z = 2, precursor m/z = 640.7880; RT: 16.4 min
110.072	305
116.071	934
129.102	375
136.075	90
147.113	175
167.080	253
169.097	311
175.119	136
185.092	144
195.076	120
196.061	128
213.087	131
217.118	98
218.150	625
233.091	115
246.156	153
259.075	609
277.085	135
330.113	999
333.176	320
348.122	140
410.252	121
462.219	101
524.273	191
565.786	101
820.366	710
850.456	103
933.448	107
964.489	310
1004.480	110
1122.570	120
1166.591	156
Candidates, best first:
- EM[+15.9949]ALSEAAEN[+0.9840]AK [0.99]
Mods: oxidation on M2 and deamidation on N10; Formula: C51H85N13O23S; Calculated mass: 1279.5602 Da; Explained intensity: 54%; Bond coverage: 7 of 11; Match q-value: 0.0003; Protein match: Tetratricopeptide repeat protein (MXAN_4208, Q1D4P0); Protein's organism: Myxococcus xanthus; Order not fixed by the main ion series: E1-M2, S5-A8
Matched peaks: {"y1": 147.113, "y2": 218.150, "y3": 333.176, "y4": 462.219, "y8": 820.366, "y9": 933.448, "y10": 1004.480, "b2": 277.085, "b3": 348.122, "y1-H2O": 129.102, "b2-CH4SO": 213.087, "b2-H2O": 259.075, "b3-H2O": 330.113}

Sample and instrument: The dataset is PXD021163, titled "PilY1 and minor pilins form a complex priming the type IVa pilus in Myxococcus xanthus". Organism of origin: Myxococcus xanthus DK 1622. Recorded for this sample: strain: DK1622 derivative. Digestion was done with trypsin. Run on Q Exactive.